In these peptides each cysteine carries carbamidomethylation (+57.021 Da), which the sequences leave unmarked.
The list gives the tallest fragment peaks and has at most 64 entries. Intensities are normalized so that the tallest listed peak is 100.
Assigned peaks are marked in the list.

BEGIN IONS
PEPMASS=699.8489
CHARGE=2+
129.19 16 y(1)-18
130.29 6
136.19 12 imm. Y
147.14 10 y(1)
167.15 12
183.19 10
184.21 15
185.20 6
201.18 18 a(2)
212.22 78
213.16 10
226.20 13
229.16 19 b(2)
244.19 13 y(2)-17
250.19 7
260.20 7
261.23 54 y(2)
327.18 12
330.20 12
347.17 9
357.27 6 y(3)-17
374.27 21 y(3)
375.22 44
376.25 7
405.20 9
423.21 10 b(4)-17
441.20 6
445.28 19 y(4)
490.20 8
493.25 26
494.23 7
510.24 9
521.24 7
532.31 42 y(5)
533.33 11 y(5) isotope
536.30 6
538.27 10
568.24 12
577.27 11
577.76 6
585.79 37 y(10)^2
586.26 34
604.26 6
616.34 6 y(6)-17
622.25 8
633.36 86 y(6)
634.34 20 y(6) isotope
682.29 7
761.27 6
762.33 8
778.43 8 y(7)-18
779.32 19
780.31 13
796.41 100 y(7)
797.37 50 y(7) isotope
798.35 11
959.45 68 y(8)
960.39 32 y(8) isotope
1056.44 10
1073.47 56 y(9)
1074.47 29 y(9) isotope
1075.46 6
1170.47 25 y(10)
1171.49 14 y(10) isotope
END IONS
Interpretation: IDPNYYTSAINK [high, 99%]
Intensity explained: 61% | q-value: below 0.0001 | Protein match: MscS Mechanosensitive ion channel (Tery_4761, Q10VK9) | Position in protein: 342-353 | Species: Trichodesmium erythraeum | Neutral mass: 1397.683 Da

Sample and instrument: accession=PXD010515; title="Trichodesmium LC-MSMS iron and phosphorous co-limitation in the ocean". Sample from Trichodesmium erythraeum IMS101. Recorded for this sample: strain: IMS101. Proteins were proteolysed with trypsin. Tandem mass spectra were obtained on Orbitrap Fusion. Low-resolution MS/MS; allow 0.5 m/z on fragment masses.